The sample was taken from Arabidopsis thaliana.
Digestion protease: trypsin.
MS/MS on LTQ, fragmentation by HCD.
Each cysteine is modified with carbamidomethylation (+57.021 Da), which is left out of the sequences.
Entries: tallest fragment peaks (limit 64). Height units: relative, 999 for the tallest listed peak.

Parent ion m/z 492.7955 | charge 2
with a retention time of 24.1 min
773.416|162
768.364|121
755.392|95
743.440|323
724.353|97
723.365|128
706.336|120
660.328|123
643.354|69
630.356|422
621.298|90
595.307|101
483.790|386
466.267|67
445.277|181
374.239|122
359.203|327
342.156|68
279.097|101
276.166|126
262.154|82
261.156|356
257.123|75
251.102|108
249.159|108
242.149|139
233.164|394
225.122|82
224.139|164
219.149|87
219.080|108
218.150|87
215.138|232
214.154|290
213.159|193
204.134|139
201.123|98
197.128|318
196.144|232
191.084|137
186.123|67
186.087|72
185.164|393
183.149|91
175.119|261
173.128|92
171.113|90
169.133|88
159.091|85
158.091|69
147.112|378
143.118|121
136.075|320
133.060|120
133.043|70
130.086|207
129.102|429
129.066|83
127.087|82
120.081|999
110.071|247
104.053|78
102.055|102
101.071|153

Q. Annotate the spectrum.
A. 147.112 -> y1 | 204.134 -> y2 | 261.156 -> y3 | 374.239 -> y4 | 445.277 -> y5 | 630.356 -> y7 | 743.440 -> y8 | 242.149 -> b2 | 129.102 -> y1-H2O | 130.086 -> y1-NH3 | 186.123 -> y2-H2O | 224.139 -> b2-H2O | 225.122 -> b2-NH3 | 101.071 -> a1 | 214.154 -> a2 | 483.790 -> p-H2O 2+ | 257.123 -> internal GQA

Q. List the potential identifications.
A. QLLGQALGGK
ID confidence: secure

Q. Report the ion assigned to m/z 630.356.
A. The peak at m/z 630.356 is y7: the last 7 residues (GQALGGK), charge 1+.

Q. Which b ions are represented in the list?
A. b2.